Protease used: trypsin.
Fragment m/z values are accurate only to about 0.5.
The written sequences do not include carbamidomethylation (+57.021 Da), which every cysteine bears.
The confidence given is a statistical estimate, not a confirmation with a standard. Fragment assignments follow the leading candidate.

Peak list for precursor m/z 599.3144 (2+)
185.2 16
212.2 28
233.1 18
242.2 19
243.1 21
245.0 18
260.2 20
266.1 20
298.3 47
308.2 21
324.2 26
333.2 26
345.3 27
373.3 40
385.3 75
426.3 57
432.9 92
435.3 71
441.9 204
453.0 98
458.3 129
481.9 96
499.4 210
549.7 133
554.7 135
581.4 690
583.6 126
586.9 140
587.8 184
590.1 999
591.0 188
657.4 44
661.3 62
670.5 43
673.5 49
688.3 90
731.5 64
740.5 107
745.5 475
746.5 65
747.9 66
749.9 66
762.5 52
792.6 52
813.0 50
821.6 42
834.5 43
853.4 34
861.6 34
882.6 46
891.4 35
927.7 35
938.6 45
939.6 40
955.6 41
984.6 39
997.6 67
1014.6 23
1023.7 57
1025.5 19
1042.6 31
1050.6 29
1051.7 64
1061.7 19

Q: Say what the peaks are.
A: y3 = 345.3, y4 = 458.3, y6 = 688.3, y7 = 745.5, y7²⁺ = 373.3, y8²⁺ = 441.9, y9 = 997.6, y9²⁺ = 499.4, y10²⁺ = 549.7, b4 = 453.0, b7 = 740.5, b8 = 853.4, b10 = 1023.7, y6-H2O = 670.5, y8-H2O²⁺ = 432.9, b3-H2O = 298.3, b4-H2O = 435.3, parent-H2O²⁺ = 590.1, y7 isotope = 746.5

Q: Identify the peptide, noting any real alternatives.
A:
  VTDHGTEIGIR [99%]

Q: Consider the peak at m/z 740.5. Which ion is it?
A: The signal at m/z 740.5 is annotated b7: the first 7 residues (VTDHGTE), charge 1+.